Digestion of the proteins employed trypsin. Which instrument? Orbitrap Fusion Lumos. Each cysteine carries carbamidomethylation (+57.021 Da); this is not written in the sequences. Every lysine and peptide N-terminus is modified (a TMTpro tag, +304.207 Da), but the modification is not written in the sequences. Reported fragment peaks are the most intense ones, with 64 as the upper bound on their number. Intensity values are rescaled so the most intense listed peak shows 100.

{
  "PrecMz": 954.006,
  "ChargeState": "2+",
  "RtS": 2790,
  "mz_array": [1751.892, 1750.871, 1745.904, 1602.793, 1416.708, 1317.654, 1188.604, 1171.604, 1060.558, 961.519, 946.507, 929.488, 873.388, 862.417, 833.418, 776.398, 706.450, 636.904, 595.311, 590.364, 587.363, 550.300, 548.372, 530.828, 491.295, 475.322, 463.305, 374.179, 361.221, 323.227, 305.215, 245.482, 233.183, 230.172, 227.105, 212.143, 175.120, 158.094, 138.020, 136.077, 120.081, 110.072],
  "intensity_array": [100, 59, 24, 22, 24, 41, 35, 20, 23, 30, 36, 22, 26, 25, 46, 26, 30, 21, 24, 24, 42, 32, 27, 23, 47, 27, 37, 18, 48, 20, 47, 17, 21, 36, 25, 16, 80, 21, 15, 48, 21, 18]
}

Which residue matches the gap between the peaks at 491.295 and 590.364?
Gap of 99.069 observed, consistent with residue mass 99.068 for valine (V).

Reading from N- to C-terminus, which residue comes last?
Arginine, symbol R.

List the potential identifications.
1) WVEQNLGPEFVER: 99%

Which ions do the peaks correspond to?
120.081 -> Imm-F, 158.094 -> y1-NH3, 175.120 -> y1, 227.105 -> int. PE, 305.215 -> intact tag, 463.305 -> a1, 491.295 -> b1, 550.300 -> y4, 590.364 -> b2, 776.398 -> y6, 833.418 -> y7, 929.488 -> y8-NH3, 946.507 -> y8, 961.519 -> b5, 1060.558 -> y9, 1188.604 -> y10, 1317.654 -> y11, 1416.708 -> y12